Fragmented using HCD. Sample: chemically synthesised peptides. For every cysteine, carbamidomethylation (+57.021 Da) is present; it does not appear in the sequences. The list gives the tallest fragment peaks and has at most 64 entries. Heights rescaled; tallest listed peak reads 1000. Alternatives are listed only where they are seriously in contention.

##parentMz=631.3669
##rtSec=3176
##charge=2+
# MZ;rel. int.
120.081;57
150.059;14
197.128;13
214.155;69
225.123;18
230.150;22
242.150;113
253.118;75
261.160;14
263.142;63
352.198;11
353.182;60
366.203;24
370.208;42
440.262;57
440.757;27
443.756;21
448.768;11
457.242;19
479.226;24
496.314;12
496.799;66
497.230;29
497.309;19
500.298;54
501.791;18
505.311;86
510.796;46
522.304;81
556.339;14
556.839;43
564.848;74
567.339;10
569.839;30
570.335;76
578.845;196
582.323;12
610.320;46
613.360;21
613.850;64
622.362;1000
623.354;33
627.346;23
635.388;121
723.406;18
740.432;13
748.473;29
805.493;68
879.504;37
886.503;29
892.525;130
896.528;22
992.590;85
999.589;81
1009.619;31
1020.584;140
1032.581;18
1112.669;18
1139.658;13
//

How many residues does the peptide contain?
Its length is 11 residues.

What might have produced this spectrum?
QIQSGILRLFS 0.99

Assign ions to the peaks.
253.118 (y2), 366.203 (y3), 522.304 (y4), 635.388 (y5), 748.473 (y6), 805.493 (y7), 892.525 (y8), 1020.584 (y9), 510.796 (y9(2+)), 567.339 (y10(2+)), 242.150 (b2), 370.208 (b3), 457.242 (b4), 627.346 (b6), 740.432 (b7), 896.528 (b8), 448.768 (b8(2+)), 1009.619 (b9), 505.311 (b9(2+)), 578.845 (b10(2+)), 501.791 (y9-H2O(2+)), 225.123 (b2-NH3), 352.198 (b3-H2O), 353.182 (b3-NH3), 610.320 (b6-NH3), 723.406 (b7-NH3), 879.504 (b8-NH3), 992.590 (b9-NH3), 496.799 (b9-NH3(2+)), 1139.658 (b10-NH3), 569.839 (b10-H2O(2+)), 570.335 (b10-NH3(2+)), 214.155 (a2), 622.362 (prec-H2O(2+)), 261.160 (LF internal), 120.081 (imm(F))

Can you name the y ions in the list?
y2, y3, y4, y5, y6, y7, y8, y9 and y10.

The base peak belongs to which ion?
At m/z 622.362 the ion is prec-H2O(2+), which denotes the whole peptide after loss of water.

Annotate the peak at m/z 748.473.
Peak at m/z 748.473, assigned y6: the last 6 residues (ILRLFS), charge 1+.